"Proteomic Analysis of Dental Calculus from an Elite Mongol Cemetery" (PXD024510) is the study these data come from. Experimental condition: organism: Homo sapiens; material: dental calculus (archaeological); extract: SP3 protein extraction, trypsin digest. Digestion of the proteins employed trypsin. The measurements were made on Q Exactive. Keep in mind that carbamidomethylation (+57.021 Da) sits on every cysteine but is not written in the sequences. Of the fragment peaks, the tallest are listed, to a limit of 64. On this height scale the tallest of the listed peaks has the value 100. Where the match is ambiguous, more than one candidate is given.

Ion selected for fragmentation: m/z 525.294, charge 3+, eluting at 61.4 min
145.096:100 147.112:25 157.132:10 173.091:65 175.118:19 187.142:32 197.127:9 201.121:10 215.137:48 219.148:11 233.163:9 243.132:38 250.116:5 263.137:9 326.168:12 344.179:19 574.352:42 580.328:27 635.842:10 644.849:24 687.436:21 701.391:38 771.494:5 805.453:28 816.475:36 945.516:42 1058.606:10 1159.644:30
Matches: {"TALETLEQ[Deamidated]LGELKK": 0.99}
Calculated mass: 1572.8611 Da
Bonds covered: 9 of 13
Fragment ions:
* 147.112 = y1
* 574.352 = y5
* 687.436 = y6
* 816.475 = y7
* 945.516 = y8
* 1058.606 = y9
* 1159.644 = y10
* 580.328 = y10++
* 644.849 = y11++
* 701.391 = y12++
* 173.091 = b2
* 635.842 = y11-H2O++
* 145.096 = a2
* 187.142 = internal TL-CO
* 197.127 = internal TL-H2O
* 215.137 = internal TL
* 243.132 = internal LE
* 326.168 = internal LET-H2O
* 344.179 = internal LET